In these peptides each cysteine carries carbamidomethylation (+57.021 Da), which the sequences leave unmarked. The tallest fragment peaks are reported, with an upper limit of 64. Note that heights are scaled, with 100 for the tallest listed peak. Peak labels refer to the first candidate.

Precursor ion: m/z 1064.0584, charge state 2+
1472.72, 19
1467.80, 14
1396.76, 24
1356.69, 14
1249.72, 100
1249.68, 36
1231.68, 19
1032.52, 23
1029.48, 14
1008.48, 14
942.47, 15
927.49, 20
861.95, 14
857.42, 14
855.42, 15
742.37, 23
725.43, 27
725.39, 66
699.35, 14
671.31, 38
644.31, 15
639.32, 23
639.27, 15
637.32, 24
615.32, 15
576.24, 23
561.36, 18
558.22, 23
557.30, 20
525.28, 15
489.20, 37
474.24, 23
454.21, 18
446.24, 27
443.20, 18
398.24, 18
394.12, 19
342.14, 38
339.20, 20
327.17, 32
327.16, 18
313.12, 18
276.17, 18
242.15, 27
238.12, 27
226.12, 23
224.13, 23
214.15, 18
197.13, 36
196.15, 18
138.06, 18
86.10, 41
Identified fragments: {"y_5": 561.36, "y_11": 1249.68, "y_12 +F": 1396.76, "y_13 +A": 1467.80, "y_16 2+ +PAS": 861.95, "b_2 +QL": 242.15, "y_11-H2O": 1231.68, "y_13-H2O 2+": 725.39, "a_2": 214.15, "int PASAF": 474.24, "int FPED": 489.20, "imm L/I": 86.10}
Match: QLYPASAFPEDFSILTTVK
Reliability: very likely
Also possible: none close
Chemical formula: C100H151N21O30 | Calculated monoisotopic mass: 2126.0936 Da | Share of listed intensity explained: 27% | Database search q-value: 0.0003 | Measured neutral mass: 2126.102 Da

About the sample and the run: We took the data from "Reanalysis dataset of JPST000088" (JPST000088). Biological source: Homo sapiens. Proteolysis was carried out with trypsin. The data come from TripleTOF 5600.